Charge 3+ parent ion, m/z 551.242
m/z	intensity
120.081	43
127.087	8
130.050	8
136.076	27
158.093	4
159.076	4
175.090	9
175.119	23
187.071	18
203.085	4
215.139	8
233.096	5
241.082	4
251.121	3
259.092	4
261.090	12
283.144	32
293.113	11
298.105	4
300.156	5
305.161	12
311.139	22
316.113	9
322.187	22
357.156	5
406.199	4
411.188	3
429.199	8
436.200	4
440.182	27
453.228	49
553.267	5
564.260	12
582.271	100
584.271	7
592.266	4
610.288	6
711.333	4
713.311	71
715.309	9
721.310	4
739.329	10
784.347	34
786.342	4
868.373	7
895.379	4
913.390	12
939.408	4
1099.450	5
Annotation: 175.119 = y(1)+ +R; 322.187 = y(2)+ +F; 453.228 = y(3)+ +M; 582.271 = y(4)+ +E; 713.311 = y(5)+ +M; 357.156 = y(5)++; 784.347 = y(6)+ +A; 913.390 = y(7)+ +E; 1099.450 = y(9)+ +GE; 311.139 = b(2)+ +FY; 440.182 = b(3)+ +E; 553.267 = b(4)+ +L; 610.288 = b(5)+ +G; 739.329 = b(6)+ +E; 868.373 = b(7)+ +E; 939.408 = b(8)+ +A; 158.093 = y(1)-NH3+; 305.161 = y(2)-NH3+; 436.200 = y(3)-NH3+; 564.260 = y(4)-H2O+; 895.379 = y(7)-H2O+; 283.144 = a(2)+; 711.333 = a(6)+; 159.076 = int GE-CO; 175.090 = int AM-CO; 187.071 = int GE; 203.085 = int AM; 233.096 = int ME-CO; 241.082 = int EE-H2O; 259.092 = int EE; 261.090 = int ME; 293.113 = int YE; 298.105 = int GEE-H2O; 300.156 = int ELG; 316.113 = int GEE; 406.199 = int YEL; 429.199 = int ELGE; 120.081 = immonium F; 136.076 = immonium Y
Assignment: FYELGEEAMEMFR
Assignment confidence: 0.99
Modifications: none; Calculated monoisotopic mass: 1650.7058 Da; Explained intensity: 92%; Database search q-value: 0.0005; Protein: Potassium voltage-gated channel subfamily A member 2 (Kcna2, P63141); Position in protein: 115-127; Order not shown by the fragments: F1-Y2

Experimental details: The sample derives from Mus musculus. Sample conditions: material: brain. Proteolysis: trypsin. Instrument for these spectra: Q Exactive.